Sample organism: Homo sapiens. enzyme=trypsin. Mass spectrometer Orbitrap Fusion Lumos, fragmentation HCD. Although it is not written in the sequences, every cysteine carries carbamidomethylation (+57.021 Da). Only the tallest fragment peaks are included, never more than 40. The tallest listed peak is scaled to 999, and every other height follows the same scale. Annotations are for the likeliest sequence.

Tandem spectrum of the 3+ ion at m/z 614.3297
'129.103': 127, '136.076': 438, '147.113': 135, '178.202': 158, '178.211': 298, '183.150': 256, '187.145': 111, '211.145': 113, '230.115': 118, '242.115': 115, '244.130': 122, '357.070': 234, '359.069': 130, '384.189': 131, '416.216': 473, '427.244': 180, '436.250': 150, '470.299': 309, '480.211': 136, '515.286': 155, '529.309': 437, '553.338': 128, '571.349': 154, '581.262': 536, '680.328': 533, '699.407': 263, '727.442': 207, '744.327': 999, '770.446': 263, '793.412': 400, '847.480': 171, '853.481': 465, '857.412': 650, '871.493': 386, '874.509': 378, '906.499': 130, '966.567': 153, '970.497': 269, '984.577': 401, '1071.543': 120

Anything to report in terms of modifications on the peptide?
Yes, list oxidation on M13.

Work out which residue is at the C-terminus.
Lysine, symbol K.

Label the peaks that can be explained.
129.103: y1-H2O, 136.076: imm(Y), 147.113: y1, 230.115: internal TQ, 244.130: b2, 416.216: y4-CH4SO, 427.244: b8-H2O++, 436.250: b8++, 470.299: b4, 480.211: y4, 553.338: b5-H2O, 571.349: b5, 581.262: y5, 680.328: y6-CH4SO, 699.407: b6, 744.327: y6, 770.446: b7, 793.412: y7-CH4SO, 853.481: b8-H2O, 857.412: y7, 871.493: b8, 906.499: y8-CH4SO, 966.567: b9-H2O, 970.497: y8, 984.577: b9, 1071.543: y9

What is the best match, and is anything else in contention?
KDLITQATLLYTM(ox)ADK (confidence 0.99)

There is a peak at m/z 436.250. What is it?
Peak at m/z 436.250, assigned b8++: the first 8 residues (KDLITQAT), charge 2+.

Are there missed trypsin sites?
n = 1; after K1.

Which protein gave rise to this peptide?
RNA polymerase-associated protein CTR9 homolog (CTR9, Q6PD62), residues 107 to 122.

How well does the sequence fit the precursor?
The computed m/z is 614.3290; the error is therefore +1.1 ppm.